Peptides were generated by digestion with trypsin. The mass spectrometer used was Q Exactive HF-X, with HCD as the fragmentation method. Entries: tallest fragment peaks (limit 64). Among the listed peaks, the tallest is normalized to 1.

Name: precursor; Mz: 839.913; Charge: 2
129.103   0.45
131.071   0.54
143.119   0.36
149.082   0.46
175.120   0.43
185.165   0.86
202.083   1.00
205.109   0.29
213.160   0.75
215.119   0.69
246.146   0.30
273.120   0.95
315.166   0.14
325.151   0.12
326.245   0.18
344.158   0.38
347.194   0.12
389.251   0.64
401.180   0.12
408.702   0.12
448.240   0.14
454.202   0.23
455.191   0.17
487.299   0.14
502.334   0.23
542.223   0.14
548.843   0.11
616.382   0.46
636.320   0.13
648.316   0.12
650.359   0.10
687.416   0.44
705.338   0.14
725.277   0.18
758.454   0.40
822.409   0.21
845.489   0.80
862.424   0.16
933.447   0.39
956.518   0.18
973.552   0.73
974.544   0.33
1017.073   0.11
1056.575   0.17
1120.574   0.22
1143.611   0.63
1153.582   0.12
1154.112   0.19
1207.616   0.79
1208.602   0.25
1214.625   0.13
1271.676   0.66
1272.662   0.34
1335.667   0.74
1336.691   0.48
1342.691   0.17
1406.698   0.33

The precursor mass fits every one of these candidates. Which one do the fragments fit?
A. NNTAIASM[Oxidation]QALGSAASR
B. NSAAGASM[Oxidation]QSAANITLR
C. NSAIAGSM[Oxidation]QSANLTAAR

Choice B (NSAAGASM[Oxidation]QSAANITLR). The counts of b and y ions that match are 2 for A, 16 for B and 4 for C.

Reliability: confident, 99%
Peak annotations: 175.120 is y1+ +R, 389.251 is y3+ +TL, 502.334 is y4+ +I, 616.382 is y5+ +N, 687.416 is y6+ +A, 758.454 is y7+ +A, 845.489 is y8+ +S, 973.552 is y9+ +Q, 1120.574 is y10+ +M[Oxidation], 1207.616 is y11+ +S, 1335.667 is y13+ +GA, 1406.698 is y14+ +A, 202.083 is b2+ +NS, 273.120 is b3+ +A, 344.158 is b4+ +A, 401.180 is b5+ +G, 956.518 is y9-NH3+, 1143.611 is y11-CH4SO+, 1271.676 is y13-CH4SO+, 454.202 is b6-H2O+, 455.191 is b6-NH3+, 542.223 is b7-NH3+